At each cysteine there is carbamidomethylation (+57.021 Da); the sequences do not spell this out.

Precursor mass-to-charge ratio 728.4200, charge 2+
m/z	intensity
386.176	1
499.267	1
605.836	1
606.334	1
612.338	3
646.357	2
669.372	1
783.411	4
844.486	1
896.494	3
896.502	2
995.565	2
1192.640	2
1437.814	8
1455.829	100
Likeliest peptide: RNDLIGNLVNTVK [99%]
Elemental formula: C62H110N20O20; Mass error: +3.4 ppm; Cleavages seen: 8 of 12; Measured neutral mass: 1454.825 Da
Peak identities: y8 844.486 | b3 386.176 | b4 499.267 | b5 612.338 | b6 669.372 | b7 783.411 | b8 896.494 | b9 995.565 | b11++ 605.836 | b11-H2O 1192.640 | b12-H2O++ 646.357 | precursor 1455.829 | b11++ isotope 606.334

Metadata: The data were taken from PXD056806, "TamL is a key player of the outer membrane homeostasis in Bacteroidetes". This one is from Flavobacterium johnsoniae. Conditions of this sample: medium: CYE medium. Digest: trypsin. Data were collected on timsTOF Pro.